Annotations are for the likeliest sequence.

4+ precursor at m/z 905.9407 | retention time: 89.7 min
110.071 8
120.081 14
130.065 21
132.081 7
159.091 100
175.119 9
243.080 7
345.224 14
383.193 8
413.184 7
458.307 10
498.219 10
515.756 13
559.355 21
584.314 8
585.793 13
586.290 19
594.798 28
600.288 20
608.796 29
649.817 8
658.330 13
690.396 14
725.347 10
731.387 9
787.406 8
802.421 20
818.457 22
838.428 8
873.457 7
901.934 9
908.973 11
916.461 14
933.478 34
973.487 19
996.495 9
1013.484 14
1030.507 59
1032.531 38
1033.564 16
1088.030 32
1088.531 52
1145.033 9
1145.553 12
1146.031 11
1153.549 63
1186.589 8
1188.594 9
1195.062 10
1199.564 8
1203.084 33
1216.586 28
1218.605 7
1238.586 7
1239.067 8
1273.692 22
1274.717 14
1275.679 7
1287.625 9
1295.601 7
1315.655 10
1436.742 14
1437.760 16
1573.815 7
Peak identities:
- 110.071: H immonium
- 120.081: F immonium
- 159.091: W immonium
- 175.119: y(1)
- 345.224: y(3)
- 458.307: y(4)
- 515.756: b(10)(2+)
- 559.355: y(5)
- 584.314: b(5)
- 600.288: b(11)-NH3(2+)
- 608.796: b(11)(2+)
- 649.817: b(12)-NH3(2+)
- 658.330: b(12)(2+)
- 690.396: y(6)
- 731.387: b(6)
- 787.406: y(14)(2+)
- 802.421: b(7)
- 818.457: y(7)
- 873.457: y(16)(2+)
- 908.973: y(17)(2+)
- 916.461: b(8)
- 933.478: y(8)
- 973.487: b(9)
- 1013.484: b(10)-NH3
- 1030.507: b(10)
- 1088.030: y(20)(2+)
- 1088.531: y(20)(2+) 13C
- 1145.033: y(21)-NH3(2+)
- 1153.549: y(21)(2+)
- 1188.594: a(11)
- 1199.564: b(11)-NH3
- 1203.084: y(22)(2+)
- 1216.586: b(11)
- 1273.692: y(12)
- 1315.655: b(12)
- 1573.815: y(14)
Putative peptide: QGRLEFANGGWVMNDEAATHYGAIVDQMTLGLR [very high, 99%]
Mods: none
Theoretical neutral mass: 3619.7300 Da
Error: +1.0 ppm
Cleavages seen: 20 of 32
Organism: Homo sapiens
Residues whose order the peaks leave open: Q1-E5, N14-E16, A18-T19, H20-Y21, G22-V25, G31-L32

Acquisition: Organism(s): Homo sapiens. Sample conditions: extract: whole proteome; method: triplex SILAC (light/medium/heavy), basic reversed-phase fractionation, Q Exactive; silac mix: light DMSO, medium lenalidomide 1 uM, heavy lenalidomide 10 uM; fraction: 01. Digest: trypsin. Fragment ions were generated by HCD.